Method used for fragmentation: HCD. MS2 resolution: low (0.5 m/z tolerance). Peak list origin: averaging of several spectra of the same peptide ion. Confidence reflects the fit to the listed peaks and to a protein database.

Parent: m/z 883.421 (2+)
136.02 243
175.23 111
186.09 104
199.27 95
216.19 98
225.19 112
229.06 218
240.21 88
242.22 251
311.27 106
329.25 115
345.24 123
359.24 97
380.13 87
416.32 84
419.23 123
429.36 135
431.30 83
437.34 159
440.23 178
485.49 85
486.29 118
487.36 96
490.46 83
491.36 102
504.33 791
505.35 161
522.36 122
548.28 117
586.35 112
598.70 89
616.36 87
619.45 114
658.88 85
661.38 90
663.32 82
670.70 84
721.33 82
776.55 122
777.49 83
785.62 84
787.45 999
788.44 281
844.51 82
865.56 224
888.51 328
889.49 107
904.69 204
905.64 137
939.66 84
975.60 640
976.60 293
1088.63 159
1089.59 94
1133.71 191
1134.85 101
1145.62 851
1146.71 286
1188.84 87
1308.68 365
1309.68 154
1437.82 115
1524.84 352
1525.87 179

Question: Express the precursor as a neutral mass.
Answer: 1764.827 Da, obtained as 2 × (m/z − 1.00728).

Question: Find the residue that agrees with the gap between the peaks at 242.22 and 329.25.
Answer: Difference 87.03, in line with serine (S) (residue mass 87.03).

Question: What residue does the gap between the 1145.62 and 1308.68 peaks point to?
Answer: Gap: 163.06 | Match: tyrosine (Y) | Residue mass: 163.06

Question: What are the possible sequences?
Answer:
1) LQSEYGLSTPADGANSR (99%)

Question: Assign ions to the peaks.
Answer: {"136.02": "imm. Y", "175.23": "y1", "225.19": "b2-NH3", "242.22": "b2", "311.27": "b3-H2O", "329.25": "b3", "359.24": "y3-NH3", "429.36": "y4-H2O", "440.23": "b4-H2O", "486.29": "y5-H2O", "504.33": "y5", "505.35": "y5 iso1", "619.45": "y6", "661.38": "b6-NH3", "787.45": "y8", "788.44": "y8 iso1", "888.51": "y9", "889.49": "y9 iso1", "975.60": "y10", "976.60": "y10 iso1", "1088.63": "y11", "1089.59": "y11 iso1", "1145.62": "y12", "1146.71": "y12 iso1", "1308.68": "y13", "1309.68": "y13 iso1", "1437.82": "y14", "1524.84": "y15", "1525.87": "y15 iso1"}

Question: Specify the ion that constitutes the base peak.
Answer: Ion y8 is the peak at m/z 787.45: the last 8 residues (PADGANSR), charge 1+.

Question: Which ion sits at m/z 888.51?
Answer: The ion y9 accounts for m/z 888.51: the last 9 residues (TPADGANSR), charge 1+.